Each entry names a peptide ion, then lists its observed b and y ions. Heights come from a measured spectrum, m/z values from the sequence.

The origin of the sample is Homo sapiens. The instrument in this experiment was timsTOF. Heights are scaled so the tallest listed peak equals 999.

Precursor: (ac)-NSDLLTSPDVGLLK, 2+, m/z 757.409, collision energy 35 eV
260.197 ... 139 (y2)
359.120 ... 574 (b3)
373.281 ... 82 (y3)
430.302 ... 172 (y4)
472.204 ... 355 (b4)
529.371 ... 86 (y5)
585.288 ... 234 (b5)
644.398 ... 66 (y6)
686.336 ... 110 (b6)
741.451 ... 231 (y7)
773.368 ... 106 (b7)
828.483 ... 390 (y8)
929.530 ... 999 (y9)
1042.614 ... 753 (y10)
1084.516 ... 106 (b10)
1155.698 ... 79 (y11)
1270.725 ... 58 (y12)
1357.757 ... 92 (y13)

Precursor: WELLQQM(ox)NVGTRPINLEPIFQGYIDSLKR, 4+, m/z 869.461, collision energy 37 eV
316.129 ... 336 (b2)
366.224 ... 305 (y6^2)
429.213 ... 502 (b3)
503.330 ... 484 (y4)
540.296 ... 435 (y9^2)
542.297 ... 314 (b4)
613.830 ... 538 (y10^2)
618.357 ... 900 (y5)
670.356 ... 300 (b5)
670.372 ... 367 (y11^2)
718.898 ... 556 (y12^2)
731.441 ... 273 (y6)
736.869 ... 287 (b12^2)
783.420 ... 287 (y13^2)
798.414 ... 260 (b6)
894.504 ... 260 (y7)
896.983 ... 412 (y15^2)
898.959 ... 439 (b15^2)
951.526 ... 999 (y8)
953.525 ... 260 (y16^2)
955.501 ... 197 (b16^2)
1002.052 ... 278 (y17^2)
1020.023 ... 452 (b17^2)
1059.493 ... 224 (b8)
1068.549 ... 408 (b18^2)
1079.584 ... 394 (y9)
1080.102 ... 394 (y18^2)
1125.091 ... 184 (b19^2)
1158.561 ... 296 (b9)
1159.137 ... 430 (y20^2)
1198.625 ... 600 (b20^2)
1215.583 ... 58 (b10)
1226.653 ... 363 (y10)
1262.655 ... 233 (b21^2)
1316.630 ... 287 (b11)
1339.737 ... 45 (y11)
1403.240 ... 273 (y24^2)
1436.790 ... 251 (y12)
1678.916 ... 246 (y14)

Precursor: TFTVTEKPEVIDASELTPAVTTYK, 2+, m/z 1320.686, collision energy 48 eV
411.224 ... 999 (y3)
550.287 ... 736 (b5)
611.340 ... 930 (y5)
779.430 ... 361 (y7)
807.425 ... 666 (b7)
1122.604 ... 888 (y10)

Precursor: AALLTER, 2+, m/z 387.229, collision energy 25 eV
304.162 ... 171 (y2)
405.209 ... 282 (y3)
518.293 ... 999 (y4)
631.377 ... 692 (y5)
702.414 ... 119 (y6)

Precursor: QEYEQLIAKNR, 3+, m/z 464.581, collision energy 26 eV
301.193 ... 840 (y5^2)
417.257 ... 390 (y3)
421.172 ... 529 (b3)
421.764 ... 86 (y7^2)
488.294 ... 999 (y4)
567.817 ... 66 (y9^2)
601.378 ... 509 (y5)
678.273 ... 331 (b5)
714.462 ... 549 (y6)
842.521 ... 609 (y7)

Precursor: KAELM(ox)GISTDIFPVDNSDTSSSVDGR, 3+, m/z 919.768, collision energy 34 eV
442.266 ... 450 (b4)
531.760 ... 635 (b10^2)
533.268 ... 492 (y5)
588.302 ... 842 (b11^2)
589.301 ... 835 (b5)
620.300 ... 999 (y6)
661.837 ... 706 (b12^2)
718.318 ... 450 (y14^2)
759.407 ... 564 (b7)
791.853 ... 328 (y15^2)
817.411 ... 307 (b15^2)
923.406 ... 250 (y9)
999.948 ... 535 (y19^2)
1010.439 ... 514 (y10)
1062.514 ... 407 (b10)
1124.481 ... 564 (y11)
1175.598 ... 635 (b11)
1239.508 ... 278 (y12)
1263.581 ... 535 (b24^2)
1322.666 ... 400 (b12)
1338.577 ... 271 (y13)
1435.630 ... 371 (y14)
1518.787 ... 271 (b14)
1582.698 ... 243 (y15)

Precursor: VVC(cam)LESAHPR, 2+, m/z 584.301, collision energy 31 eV
272.172 ... 687 (y2)
359.175 ... 435 (b3)
409.231 ... 258 (y3)
472.259 ... 489 (b4)
480.268 ... 881 (y4)
567.300 ... 505 (y5)
696.342 ... 440 (y6)
809.426 ... 999 (y7)
896.429 ... 236 (b8)
969.457 ... 983 (y8)
1068.526 ... 242 (y9)

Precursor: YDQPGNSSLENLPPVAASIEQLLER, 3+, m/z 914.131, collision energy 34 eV
407.156 ... 247 (b3)
417.246 ... 415 (y3)
529.796 ... 434 (y9^2)
565.314 ... 443 (y10^2)
658.388 ... 294 (y5)
663.375 ... 570 (y12^2)
675.273 ... 252 (b6)
711.901 ... 999 (y13^2)
787.431 ... 434 (y6)
889.986 ... 490 (y16^2)
900.515 ... 271 (y7)
962.421 ... 257 (b9)
987.547 ... 177 (y8)
1058.584 ... 261 (y9)
1091.464 ... 257 (b10)
1129.621 ... 93 (y10)
1167.619 ... 401 (y22^2)
1205.507 ... 453 (b11)
1318.591 ... 308 (b12)
1325.742 ... 121 (y12)
1422.795 ... 187 (y13)

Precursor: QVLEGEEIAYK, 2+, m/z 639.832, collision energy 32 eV
310.176 ... 790 (y2)
341.218 ... 503 (b3)
381.213 ... 689 (y3)
470.261 ... 604 (b4)
494.297 ... 558 (y4)
623.340 ... 457 (y5)
752.383 ... 999 (y6)
809.404 ... 751 (y7)
938.447 ... 341 (y8)
1051.531 ... 372 (y9)
1132.552 ... 681 (b10)
1150.599 ... 534 (y10)